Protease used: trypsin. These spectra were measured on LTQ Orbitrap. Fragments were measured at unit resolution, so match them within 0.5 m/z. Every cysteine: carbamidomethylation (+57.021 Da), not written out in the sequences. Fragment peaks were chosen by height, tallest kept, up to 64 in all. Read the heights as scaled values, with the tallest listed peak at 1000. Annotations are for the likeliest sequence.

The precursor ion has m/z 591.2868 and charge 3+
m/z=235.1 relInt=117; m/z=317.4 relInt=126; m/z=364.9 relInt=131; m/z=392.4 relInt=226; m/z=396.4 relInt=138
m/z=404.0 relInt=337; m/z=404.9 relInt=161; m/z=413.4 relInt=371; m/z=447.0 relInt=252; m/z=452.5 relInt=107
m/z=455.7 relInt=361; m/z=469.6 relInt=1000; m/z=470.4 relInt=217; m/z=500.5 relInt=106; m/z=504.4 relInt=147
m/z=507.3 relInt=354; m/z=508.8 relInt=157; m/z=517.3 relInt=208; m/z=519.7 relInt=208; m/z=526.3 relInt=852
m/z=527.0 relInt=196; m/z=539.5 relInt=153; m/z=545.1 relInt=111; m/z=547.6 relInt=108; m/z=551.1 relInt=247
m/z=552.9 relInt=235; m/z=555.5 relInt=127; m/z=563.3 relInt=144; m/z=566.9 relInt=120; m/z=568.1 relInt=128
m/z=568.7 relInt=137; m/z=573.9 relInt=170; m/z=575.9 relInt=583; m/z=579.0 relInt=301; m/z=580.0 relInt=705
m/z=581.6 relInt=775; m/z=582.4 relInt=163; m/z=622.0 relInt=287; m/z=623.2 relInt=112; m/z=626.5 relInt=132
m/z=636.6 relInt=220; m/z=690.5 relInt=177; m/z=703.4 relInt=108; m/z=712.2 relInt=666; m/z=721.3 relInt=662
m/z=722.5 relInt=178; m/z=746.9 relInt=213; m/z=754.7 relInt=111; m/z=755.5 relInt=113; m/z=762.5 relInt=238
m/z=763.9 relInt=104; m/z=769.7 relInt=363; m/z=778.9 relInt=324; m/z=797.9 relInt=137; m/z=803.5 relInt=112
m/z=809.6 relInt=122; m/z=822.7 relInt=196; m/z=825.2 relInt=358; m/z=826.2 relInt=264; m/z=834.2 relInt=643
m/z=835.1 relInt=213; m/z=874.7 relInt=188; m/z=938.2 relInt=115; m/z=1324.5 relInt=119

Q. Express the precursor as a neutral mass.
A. 1770.839 Da [(m/z − 1.00728) × 3].

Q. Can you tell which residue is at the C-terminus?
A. K, that is, lysine.

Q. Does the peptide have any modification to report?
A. No, none to report.

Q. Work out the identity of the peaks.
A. 235.1 [b2]; 404.0 [b7-H2O^2+]; 413.4 [b7^2+ or b11^3+]; 469.6 [b8^2+]; 504.4 [b13^3+]; 526.3 [b9^2+]; 566.9 [b10-H2O^2+]; 575.9 [b10^2+]; 622.0 [y5]; 712.2 [y12^2+]; 721.3 [y6]; 722.5 [y6 M+1]; 746.9 [b13-H2O^2+]; 769.7 [y13^2+]; 825.2 [b7]; 834.2 [y7]; 835.1 [y7 M+1]; 938.2 [b8]; 1324.5 [b12]

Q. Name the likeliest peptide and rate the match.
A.
* FSNHSDHLLVSSWDK (confident, 99%)